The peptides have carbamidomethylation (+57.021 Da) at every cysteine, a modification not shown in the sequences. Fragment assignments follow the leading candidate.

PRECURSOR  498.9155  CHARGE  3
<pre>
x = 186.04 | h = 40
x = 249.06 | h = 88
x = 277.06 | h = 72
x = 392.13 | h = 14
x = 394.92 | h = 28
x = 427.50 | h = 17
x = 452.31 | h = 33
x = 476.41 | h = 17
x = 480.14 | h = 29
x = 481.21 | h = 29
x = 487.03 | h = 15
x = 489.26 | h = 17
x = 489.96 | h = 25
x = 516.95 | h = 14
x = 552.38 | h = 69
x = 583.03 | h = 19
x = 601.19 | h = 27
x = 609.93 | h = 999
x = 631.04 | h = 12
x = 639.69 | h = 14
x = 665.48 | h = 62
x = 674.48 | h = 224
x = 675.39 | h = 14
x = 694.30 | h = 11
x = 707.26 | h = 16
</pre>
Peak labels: 394.92 is y7 2+, 452.31 is y8 2+ +D, 552.38 is y10 2+ +AE, 609.93 is y11 2+ +D, 674.48 is y12 2+ +E, 277.06 is b2 +FE, 707.26 is b6, 665.48 is y12-H2O 2+, 249.06 is a2
Best hit: FEDAEDIAKESLK (0.99)
Molecular formula: C65H103N15O25
Calculated mass: 1493.7250 Da
Bonds covered: 5 of 12
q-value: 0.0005
Protein: Uncharacterized protein (NWMN_1196, A0A0H3KG60)
Observed mass: 1493.725 Da

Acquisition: The sample analysed here came from Staphylococcus aureus subsp. aureus str. Newman. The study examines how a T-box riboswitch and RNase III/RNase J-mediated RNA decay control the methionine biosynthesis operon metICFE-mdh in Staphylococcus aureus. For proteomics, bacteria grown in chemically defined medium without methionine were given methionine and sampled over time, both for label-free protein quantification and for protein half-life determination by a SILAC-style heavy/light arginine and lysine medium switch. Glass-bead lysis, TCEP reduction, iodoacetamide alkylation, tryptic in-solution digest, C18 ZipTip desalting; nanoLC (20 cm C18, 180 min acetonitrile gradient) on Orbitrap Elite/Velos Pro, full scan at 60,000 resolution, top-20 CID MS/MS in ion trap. Experimental condition: strain: Newman; material: cells; medium: chemically defined medium without methionine; treatment: methionine addition after methionine deprivation; dose: 10 mM methionine. Digestion: trypsin. Expect fragment mass errors of up to 0.5 m/z.